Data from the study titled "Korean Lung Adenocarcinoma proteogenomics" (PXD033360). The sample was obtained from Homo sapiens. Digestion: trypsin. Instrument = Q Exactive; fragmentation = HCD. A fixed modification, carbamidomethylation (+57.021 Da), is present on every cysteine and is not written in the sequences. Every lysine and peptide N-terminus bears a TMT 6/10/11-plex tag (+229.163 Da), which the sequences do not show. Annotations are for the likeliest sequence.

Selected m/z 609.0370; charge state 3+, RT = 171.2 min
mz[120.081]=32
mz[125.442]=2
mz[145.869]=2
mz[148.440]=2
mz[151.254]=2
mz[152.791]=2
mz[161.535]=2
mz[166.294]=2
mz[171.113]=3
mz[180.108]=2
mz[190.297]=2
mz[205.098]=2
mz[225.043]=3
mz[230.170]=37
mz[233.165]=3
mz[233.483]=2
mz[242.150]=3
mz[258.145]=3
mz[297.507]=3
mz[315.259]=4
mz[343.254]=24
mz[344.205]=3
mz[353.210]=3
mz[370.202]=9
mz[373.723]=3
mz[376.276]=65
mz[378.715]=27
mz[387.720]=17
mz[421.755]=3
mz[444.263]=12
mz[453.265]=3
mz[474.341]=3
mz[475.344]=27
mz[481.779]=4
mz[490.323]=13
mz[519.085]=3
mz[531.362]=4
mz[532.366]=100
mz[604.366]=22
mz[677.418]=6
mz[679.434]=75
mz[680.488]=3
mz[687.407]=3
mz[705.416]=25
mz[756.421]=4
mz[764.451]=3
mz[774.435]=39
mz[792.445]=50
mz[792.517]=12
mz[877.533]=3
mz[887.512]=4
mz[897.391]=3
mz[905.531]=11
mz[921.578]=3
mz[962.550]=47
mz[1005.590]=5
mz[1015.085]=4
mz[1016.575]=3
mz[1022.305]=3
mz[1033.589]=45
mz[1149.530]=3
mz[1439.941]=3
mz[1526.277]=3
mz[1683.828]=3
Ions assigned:
m/z 376.276: y1
m/z 475.344: y2
m/z 532.366: y3
m/z 679.434: y4
m/z 792.517: y5
m/z 343.254: b1
m/z 490.323: b2
m/z 604.366: b3
m/z 705.416: b4
m/z 792.445: b5
m/z 905.531: b6
m/z 962.550: b7
m/z 1033.589: b8
m/z 687.407: b4-H2O
m/z 774.435: b5-H2O
m/z 887.512: b6-H2O
m/z 315.259: a1
m/z 677.418: a4
m/z 764.451: a5
m/z 877.533: a6
m/z 1005.590: a8
m/z 171.113: internal LG
m/z 205.098: internal FG
m/z 242.150: internal LGA
m/z 258.145: internal SLG
m/z 120.081: imm F
m/z 230.170: cleaved tag
Candidates:
#1 IFNTSLGAIFGVK - 99%
Mods: only the fixed ones
Chemical formula: C81[13C]8H143N17[15N]2O21
Precursor error: -1.3 ppm
Cleavages seen: 12 of 12
Organism: Homo sapiens
Order not shown by the fragments: none